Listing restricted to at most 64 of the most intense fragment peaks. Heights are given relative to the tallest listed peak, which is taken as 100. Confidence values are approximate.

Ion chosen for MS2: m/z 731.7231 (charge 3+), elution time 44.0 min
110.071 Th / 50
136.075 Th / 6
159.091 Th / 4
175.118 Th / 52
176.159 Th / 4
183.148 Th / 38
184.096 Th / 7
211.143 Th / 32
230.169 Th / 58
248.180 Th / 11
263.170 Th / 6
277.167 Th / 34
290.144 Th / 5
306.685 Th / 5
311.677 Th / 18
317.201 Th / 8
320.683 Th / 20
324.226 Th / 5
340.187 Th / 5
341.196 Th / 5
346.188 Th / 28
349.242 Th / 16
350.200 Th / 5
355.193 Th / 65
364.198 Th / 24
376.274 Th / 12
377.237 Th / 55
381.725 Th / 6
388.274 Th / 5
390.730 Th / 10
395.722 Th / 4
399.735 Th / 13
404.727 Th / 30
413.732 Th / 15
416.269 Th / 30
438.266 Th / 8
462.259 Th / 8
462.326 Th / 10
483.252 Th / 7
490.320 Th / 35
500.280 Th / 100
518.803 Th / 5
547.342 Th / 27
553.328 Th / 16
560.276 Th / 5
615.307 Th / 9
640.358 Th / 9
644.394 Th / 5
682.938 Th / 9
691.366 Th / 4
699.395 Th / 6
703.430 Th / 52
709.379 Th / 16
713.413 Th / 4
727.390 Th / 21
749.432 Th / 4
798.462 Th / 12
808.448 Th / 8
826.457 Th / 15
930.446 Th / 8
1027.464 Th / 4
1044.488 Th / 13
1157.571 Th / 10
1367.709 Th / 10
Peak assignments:
ion	m/z
y1 +R	175.118
y2 +D	290.144
y4 +PI	500.280
y5 +D	615.307
y7 +SK[Succinyl]	930.446
y8 +N	1044.488
y9 +L	1157.571
y11 +PL	1367.709
b1 +[TMT6plex]-S	317.201
b2 +V	416.269
b3 +H	553.328
b3²⁺	277.167
b4 +S	640.358
b4²⁺	320.683
b5 +S	727.390
b5²⁺	364.198
b6 +V	826.457
b6²⁺	413.732
b7²⁺ +P	462.259
b8²⁺ +L	518.803
y4-NH3	483.252
y8-NH3	1027.464
b4-H2O²⁺	311.677
b5-H2O	709.379
b5-H2O²⁺	355.193
b6-H2O	808.448
b6-H2O²⁺	404.727
a2	388.274
a5	699.395
a6	798.462
internal-PL-CO	183.148
internal-PL	211.143
internal-PLL	324.226
internal-PLLN	438.266
imm. H	110.071
whole tag	230.169
Putative peptide: [TMT6plex]-SVHSSVPLLNSK[Succinyl]DPIDR (90%)
Error: -7.5 ppm; Explained intensity: 68%; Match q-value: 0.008; Precursor neutral mass: 2192.147 Da; Stretches of unproven order: S11-K12, P14-I15

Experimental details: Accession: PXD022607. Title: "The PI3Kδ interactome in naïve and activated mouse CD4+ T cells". The sample is from Mus musculus. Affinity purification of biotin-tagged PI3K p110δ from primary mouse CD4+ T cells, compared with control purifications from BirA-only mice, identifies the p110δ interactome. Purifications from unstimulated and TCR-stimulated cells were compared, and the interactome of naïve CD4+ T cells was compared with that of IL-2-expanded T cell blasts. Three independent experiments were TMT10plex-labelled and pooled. The sample: material: CD4+ T cell blasts; extract: streptavidin affinity purification; mixed: p110δ-AviTag vs control pull-down, unstimulated vs TCR-stimulated. The digesting enzyme was trypsin. Run on Q Exactive Plus, fragmented with HCD.